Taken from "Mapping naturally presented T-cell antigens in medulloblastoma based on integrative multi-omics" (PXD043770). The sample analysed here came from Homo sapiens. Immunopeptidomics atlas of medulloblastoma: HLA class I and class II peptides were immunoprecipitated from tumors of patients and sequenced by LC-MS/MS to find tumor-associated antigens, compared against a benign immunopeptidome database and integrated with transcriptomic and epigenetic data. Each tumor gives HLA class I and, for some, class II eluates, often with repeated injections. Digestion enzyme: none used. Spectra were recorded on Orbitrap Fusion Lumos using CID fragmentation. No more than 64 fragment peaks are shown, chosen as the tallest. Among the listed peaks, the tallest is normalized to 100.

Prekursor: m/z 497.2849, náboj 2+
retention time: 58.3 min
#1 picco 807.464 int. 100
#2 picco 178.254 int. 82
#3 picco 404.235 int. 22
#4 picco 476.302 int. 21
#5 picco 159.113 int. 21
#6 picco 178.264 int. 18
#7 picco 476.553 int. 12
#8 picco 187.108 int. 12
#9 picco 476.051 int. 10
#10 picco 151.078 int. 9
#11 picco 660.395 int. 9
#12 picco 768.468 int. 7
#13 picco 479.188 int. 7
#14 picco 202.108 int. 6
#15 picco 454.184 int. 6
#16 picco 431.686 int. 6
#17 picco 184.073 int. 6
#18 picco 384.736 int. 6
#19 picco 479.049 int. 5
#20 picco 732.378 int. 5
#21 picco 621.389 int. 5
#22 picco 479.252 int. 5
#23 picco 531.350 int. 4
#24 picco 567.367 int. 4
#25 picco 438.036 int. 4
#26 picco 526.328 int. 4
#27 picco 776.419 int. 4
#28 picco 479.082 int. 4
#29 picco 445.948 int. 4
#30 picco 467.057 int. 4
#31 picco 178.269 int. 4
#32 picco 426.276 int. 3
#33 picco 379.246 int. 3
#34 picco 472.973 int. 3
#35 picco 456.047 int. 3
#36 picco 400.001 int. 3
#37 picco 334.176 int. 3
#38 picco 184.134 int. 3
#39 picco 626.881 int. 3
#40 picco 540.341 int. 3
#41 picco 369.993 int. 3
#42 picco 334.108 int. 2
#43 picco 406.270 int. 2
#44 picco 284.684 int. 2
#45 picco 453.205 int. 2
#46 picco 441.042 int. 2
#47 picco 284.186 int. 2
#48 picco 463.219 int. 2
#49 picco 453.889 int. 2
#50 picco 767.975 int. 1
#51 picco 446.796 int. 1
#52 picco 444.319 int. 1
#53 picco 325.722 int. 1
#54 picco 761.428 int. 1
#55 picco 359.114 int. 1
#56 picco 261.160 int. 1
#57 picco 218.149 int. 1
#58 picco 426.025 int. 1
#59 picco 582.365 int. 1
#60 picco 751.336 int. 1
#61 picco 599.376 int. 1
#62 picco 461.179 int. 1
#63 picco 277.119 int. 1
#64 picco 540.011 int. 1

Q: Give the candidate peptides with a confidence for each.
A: SVFESLIAK, 99%

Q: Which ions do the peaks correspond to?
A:
- y7, 807.464
- y7^2+, 404.235
- a2, 159.113
- b2, 187.108
- y6, 660.395
- y5, 531.350
- b7, 776.419
- b3, 334.176
- b4, 463.219
- y4, 444.319
- y2, 218.149

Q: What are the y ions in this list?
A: y2, y4, y5, y6 and y7.

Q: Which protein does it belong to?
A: 1-phosphatidylinositol 3-phosphate 5-kinase (PIKFYVE, Q9Y2I7), residues 1485 to 1493.

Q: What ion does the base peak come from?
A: m/z 807.464, ion y7, the last 7 residues (FESLIAK), charge 1+.